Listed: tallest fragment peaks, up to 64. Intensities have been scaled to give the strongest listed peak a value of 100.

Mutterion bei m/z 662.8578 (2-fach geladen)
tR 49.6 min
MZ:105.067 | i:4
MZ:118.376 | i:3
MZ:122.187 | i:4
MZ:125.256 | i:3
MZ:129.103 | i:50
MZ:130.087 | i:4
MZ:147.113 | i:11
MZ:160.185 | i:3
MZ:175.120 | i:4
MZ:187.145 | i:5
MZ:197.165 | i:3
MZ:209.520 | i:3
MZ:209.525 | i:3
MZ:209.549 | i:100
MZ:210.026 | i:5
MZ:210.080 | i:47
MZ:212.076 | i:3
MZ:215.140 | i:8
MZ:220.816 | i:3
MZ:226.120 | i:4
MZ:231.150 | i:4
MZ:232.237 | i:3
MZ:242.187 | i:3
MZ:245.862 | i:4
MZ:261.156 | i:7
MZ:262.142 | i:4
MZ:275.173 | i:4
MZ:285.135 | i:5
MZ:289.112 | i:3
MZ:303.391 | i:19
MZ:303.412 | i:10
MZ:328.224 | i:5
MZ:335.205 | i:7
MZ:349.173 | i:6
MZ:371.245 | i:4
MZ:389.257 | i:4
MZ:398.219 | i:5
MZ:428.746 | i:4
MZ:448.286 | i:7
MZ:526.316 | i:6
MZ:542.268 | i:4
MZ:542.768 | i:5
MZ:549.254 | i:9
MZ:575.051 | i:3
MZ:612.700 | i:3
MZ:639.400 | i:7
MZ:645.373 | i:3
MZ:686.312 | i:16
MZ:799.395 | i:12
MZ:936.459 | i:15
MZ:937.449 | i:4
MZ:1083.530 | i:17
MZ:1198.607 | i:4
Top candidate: KIFHIHAESDK
Est. probability: 99%
Elemental formula: C60H93N17O17; Calculated monoisotopic mass: 1323.6935 Da; Precursor mass error: +5.7 ppm; Explained intensity: 38%; Backbone bonds with an ion: 8 of 10; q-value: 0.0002; Protein match: MICOS complex subunit Mic60 (Mitofilin, P91928); Protein's organism: Drosophila melanogaster
Fragment assignments:
129.103: y1-H2O
130.087: y1-NH3
147.113: y1
242.187: b2
262.142: y2
349.173: y3
371.245: b3-H2O
389.257: b3
398.219: int IFH
526.316: b4
542.268: y9^2
542.768: y9^2 isotope
549.254: y5
639.400: b5
686.312: y6
799.395: y7
936.459: y8
1083.530: y9

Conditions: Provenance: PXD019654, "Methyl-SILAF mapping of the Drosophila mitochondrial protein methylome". The sample under study is from Drosophila melanogaster. Proteins were subjected to digestion with trypsin. Fragmentation technique: HCD.